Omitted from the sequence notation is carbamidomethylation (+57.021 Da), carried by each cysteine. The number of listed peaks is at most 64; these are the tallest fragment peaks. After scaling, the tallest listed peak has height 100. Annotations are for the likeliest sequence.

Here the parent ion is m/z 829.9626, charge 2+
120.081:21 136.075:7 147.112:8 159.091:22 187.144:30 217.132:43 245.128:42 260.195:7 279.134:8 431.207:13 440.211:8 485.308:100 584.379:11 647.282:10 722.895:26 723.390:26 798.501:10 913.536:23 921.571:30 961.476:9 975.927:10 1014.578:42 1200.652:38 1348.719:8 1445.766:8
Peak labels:
- 147.112: y1 +K
- 260.195: y2 +I
- 485.308: y4 +PQ
- 584.379: y5 +V
- 798.501: y7 +TI
- 913.536: y8 +D
- 1014.578: y9 +T
- 1200.652: y10 +W
- 722.895: y12²⁺ +PF
- 187.144: a2
- 217.132: internal PF-CO
- 245.128: internal PF
- 431.207: internal PFW
- 647.282: internal PFWTD
- 120.081: immonium F
- 159.091: immonium W
- 723.390: y12²⁺+i
Proposed peptide: TLPFWTDTIVPQIK
P(correct): 0.99
Formula: C80H123N17O21
Backbone bonds with an ion: 9 of 13
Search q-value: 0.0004
Species: Nezara viridula
Neutral mass: 1657.911 Da
Residues whose order the peaks leave open: T1-L2, P3-F4, T8-I9, P11-Q12

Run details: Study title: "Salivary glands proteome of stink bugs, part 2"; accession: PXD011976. The sample was prepared from Nezara viridula. Protein digestion was performed with trypsin. Instrument used: Q Exactive Plus.